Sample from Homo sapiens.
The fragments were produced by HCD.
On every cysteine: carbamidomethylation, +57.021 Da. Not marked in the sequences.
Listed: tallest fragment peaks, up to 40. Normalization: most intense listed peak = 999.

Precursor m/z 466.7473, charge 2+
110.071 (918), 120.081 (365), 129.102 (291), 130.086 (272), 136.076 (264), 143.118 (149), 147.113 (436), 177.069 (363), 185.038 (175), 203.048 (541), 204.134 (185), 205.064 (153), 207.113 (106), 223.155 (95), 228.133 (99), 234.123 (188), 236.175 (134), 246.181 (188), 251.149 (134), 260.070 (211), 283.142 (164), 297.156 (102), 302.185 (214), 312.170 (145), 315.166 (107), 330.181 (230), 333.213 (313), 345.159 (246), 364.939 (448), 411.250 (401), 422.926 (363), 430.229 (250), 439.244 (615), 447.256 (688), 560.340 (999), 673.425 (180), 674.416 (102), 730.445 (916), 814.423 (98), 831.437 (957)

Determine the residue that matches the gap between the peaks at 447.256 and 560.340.
A difference of 113.084 is observed; it matches leucine or isoleucine (L/I), residue mass 113.084.

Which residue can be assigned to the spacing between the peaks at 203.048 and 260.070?
Here the gap is 57.022, a match for glycine (G) with its residue mass of 57.021.

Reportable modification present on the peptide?
Yes, the following: acetylation on the N-terminus.

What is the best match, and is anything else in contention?
[+42.0106]-CGLINSVK
Reliability: 99%

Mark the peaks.
560.340 = y5, 730.445 = y7, 447.256 = y4, 203.048 = b1, 147.113 = y1, 333.213 = y3, 129.102 = y1-H2O, 130.086 = y1-NH3, 430.229 = y4-NH3, 345.159 = a3, 260.070 = b2, 246.181 = y2, 673.425 = y6, 315.166 = internal INS, 297.156 = internal INS-H2O, 228.133 = internal IN

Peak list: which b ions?
b1 and b2.

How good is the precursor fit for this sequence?
Since the calculated m/z is 466.7471, the error works out to +0.4 ppm.